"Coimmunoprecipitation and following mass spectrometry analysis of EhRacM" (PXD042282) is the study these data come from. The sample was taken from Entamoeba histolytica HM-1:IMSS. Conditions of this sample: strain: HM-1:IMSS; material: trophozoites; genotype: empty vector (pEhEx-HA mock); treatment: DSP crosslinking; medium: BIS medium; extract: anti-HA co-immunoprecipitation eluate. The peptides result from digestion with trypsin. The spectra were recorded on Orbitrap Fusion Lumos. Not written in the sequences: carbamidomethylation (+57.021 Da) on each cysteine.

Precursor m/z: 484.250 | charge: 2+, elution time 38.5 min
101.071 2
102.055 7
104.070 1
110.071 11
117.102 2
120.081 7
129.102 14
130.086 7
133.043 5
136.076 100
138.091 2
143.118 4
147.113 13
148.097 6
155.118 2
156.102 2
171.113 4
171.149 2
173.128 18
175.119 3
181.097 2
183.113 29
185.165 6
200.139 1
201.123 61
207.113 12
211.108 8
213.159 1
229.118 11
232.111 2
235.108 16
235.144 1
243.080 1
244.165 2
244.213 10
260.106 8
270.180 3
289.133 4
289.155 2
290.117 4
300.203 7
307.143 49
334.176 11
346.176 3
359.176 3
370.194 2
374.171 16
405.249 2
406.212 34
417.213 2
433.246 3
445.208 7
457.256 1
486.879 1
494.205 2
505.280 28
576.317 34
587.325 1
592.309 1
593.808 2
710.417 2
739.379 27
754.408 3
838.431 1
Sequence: EVYAVVCK
Certainty: near certain, 99%
Modifications: only the fixed ones; Chemical formula: C43H70N10O13S; Monoisotopic mass: 966.4845 Da; Bond coverage: 6 of 7; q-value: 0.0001; Precursor neutral mass: 966.485 Da
Fragment assignments: a1+ (102.055); y1-H2O+ (129.102); y1-NH3+ (130.086); C(cam) immonium (133.043); Y immonium (136.076); internal-AV-CO (143.118); y1+ (147.113); internal-AV (171.113); a2+ (201.123); internal-YA-CO (207.113); b2-H2O+ (211.108); b2+ (229.118); internal-VC-CO (232.111); internal-YA (235.108); internal-VC (260.106); internal-AVV (270.180); y2-H2O+ (289.133); y2-NH3+ (290.117); y2+ (307.143); internal-VYA (334.176); internal-VVC (359.176); y6++ (370.194); b3-H2O+ (374.171); y3+ (406.212); internal-VYAV (433.246); b4-H2O+ (445.208); y4+ (505.280); y5+ (576.317); y6+ (739.379)